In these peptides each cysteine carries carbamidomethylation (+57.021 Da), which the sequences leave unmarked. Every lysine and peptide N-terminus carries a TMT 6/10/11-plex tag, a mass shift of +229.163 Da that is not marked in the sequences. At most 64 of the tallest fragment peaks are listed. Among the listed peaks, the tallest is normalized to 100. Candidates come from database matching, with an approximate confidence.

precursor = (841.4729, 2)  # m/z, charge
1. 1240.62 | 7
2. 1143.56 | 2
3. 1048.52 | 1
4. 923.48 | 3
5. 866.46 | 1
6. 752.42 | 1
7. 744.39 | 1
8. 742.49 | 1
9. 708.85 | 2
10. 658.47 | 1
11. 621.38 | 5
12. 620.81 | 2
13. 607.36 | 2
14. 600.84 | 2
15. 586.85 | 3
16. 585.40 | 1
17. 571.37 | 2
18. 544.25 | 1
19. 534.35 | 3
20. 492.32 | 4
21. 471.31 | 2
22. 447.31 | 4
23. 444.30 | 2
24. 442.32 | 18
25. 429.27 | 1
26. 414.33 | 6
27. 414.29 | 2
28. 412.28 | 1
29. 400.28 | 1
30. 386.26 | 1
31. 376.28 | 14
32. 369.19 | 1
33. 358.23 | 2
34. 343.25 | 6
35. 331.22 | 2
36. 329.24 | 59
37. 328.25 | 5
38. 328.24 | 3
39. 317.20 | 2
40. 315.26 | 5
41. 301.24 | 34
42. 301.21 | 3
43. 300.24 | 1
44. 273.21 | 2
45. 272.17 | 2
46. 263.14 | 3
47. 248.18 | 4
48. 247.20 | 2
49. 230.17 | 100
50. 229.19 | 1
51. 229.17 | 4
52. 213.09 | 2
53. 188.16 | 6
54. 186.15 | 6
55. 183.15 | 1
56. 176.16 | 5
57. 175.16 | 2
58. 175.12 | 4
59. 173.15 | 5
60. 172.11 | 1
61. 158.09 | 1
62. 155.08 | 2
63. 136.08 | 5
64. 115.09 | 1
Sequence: VIPGYGGGMSSAK
Probability: 99%
Also possible: nothing close
Modifications: only the fixed ones | Chemical formula: C69[13C]8H126N16[15N]2O21S | Error: +2.2 ppm | Share of listed intensity explained: 69% | Backbone bonds with an ion: 10 of 12 | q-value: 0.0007 | Neutral mass: 1680.931 Da | Order taken from the database: G4-Y5
Peak annotations: tag ion 230.17; b(1) 329.24; a(1) 301.24; b(2) 442.32; y(1) 376.28; y(11) 1240.62; a(2) 414.33; y(4) 621.38; imm. Y 136.08; y(2) 447.31; y(8) 923.48; y(3) 534.35; internal PG 155.08; y(11)^2 620.81; y(10) 1143.56; y(5) 752.42; y(7) 866.46

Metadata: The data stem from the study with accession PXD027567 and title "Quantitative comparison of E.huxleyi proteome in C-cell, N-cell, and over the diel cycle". Sample organism: Emiliania huxleyi. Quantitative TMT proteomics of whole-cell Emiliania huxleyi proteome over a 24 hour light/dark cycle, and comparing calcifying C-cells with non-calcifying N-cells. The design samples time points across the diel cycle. Enzyme used for proteolysis: trypsin. Mass spectrometer: Q Exactive HF. Fragmentation method: HCD.